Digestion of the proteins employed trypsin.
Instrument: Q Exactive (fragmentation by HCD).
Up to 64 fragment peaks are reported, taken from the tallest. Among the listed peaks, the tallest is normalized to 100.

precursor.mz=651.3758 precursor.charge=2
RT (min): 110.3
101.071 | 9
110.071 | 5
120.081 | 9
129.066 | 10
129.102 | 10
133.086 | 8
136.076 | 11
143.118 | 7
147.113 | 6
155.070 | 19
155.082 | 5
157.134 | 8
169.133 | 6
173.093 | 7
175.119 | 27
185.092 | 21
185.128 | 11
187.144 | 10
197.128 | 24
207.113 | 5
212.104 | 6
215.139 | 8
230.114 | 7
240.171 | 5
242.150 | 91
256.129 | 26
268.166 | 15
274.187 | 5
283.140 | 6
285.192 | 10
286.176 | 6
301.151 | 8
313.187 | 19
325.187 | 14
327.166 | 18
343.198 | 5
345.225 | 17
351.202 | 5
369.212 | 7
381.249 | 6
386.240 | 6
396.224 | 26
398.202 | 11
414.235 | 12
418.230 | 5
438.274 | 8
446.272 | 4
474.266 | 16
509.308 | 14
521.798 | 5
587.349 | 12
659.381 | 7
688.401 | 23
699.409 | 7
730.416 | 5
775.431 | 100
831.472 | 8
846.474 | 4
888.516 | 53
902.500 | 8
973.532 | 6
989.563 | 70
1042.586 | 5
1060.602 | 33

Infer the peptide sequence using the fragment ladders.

Neutral mass 1300.737 Da (precursor m/z 651.3758, 2+).

From the C-terminus, the y series, with water plus one proton (19.018) as its origin:
y1 175.119: +156.101 = R
y2 274.187: +99.068 = V
y3 345.225: +71.038 = A
y4 474.266: +129.041 = E
y5 587.349: +113.083 = L/I
y6 688.401: +101.052 = T
y7 775.431: +87.030 = S
y8 888.516: +113.085 = L/I
y9 989.563: +101.047 = T
y10 1060.602: +71.039 = A
What is left from the last y ion to MH+: 241.14 = a mass that would fit L/I + Q

With a proton (1.007) as the starting point, the b ladder from the N-terminus reads:
b ion 129.066: +128.059 = a mass that would fit Q, or A + G
b ion 242.150: +113.084 = L/I
b ion 313.187: +71.037 = A
b ion 414.235: +101.048 = T

Putting the steps together: {128.059}LATLSTLEAVR. This is not a full sequence. Mass does not tell L from I, so L stands for either.

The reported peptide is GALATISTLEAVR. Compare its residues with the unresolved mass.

128.059 = GA (calculated 128.059)
Its calculated mass is 1300.735 Da, and the precursor gives 1300.737.

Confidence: confident, 99%
Assigned peaks: a2 (101.071), b2 (129.066), AT-H2O internal (155.082), AL-CO internal (157.134), AT internal (173.093), y1 (175.119), AL internal (185.128), TI-CO internal (187.144), TI-H2O internal (197.128), TI internal (215.139), b3 (242.150), LAT-H2O internal (268.166), y2 (274.187), a4 (285.192), LAT internal (286.176), b4 (313.187), y3 (345.225), a5 (386.240), b5-H2O (396.224), b5 (414.235), y4 (474.266), b6-H2O (509.308), y10-H2O^2+ (521.798), y5 (587.349), y6 (688.401), y7 (775.431), y8 (888.516), y9 (989.563), y10-H2O (1042.586), y10 (1060.602)